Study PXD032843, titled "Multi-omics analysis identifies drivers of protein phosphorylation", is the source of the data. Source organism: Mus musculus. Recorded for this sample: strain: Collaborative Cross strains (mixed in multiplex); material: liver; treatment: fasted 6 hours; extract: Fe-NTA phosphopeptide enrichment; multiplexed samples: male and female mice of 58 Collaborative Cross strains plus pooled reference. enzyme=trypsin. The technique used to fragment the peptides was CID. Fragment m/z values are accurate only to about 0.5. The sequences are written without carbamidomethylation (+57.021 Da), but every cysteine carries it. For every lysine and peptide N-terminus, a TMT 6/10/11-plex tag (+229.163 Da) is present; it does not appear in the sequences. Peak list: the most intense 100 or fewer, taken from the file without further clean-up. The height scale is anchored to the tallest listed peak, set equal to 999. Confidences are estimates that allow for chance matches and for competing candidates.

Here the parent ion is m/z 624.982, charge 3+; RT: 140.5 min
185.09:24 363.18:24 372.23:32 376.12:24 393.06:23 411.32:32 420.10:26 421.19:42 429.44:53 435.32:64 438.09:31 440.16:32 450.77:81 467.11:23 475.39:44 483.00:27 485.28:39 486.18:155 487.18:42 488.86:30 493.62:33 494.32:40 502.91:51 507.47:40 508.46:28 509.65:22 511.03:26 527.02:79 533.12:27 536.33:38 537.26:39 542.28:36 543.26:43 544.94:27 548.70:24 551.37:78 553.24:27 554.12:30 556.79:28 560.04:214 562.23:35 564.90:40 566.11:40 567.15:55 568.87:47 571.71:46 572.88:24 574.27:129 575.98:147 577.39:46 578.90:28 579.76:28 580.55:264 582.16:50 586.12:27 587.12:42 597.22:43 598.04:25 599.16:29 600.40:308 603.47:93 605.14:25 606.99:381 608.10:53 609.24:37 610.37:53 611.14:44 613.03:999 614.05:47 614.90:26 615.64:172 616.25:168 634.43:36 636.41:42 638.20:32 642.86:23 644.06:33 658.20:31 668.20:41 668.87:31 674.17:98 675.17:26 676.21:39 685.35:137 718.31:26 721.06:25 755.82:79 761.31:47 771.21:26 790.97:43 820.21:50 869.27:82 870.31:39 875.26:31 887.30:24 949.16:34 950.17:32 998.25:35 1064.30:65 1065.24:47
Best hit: VIS(ph)FIENSSTPVDR
Posterior probability: 0.90
Lower-ranked matches: n/a
Mods: phosphorylation on S3 | Elemental formula: C76[13C]4H131N19[15N]O29P | Calculated monoisotopic mass: 1871.9233 Da | Bond coverage: 6 of 13 | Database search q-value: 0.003 | Species: Mus musculus | Precursor neutral mass: 1871.924 Da | Stretches of unproven order: V1-I5, P11-R14
Explained peaks: 486.18: y4+, 587.12: y5+ +T, 674.17: y6+ +S, 761.31: y7+ +S, 875.26: y8+ +N, 869.27: b5+, 600.40: b8++ +ENS, 450.77: b6-H3PO4++, 685.35: b10-H2O++, 487.18: y4+ 13C, 675.17: y6+ 13C, 870.31: b5+ 13C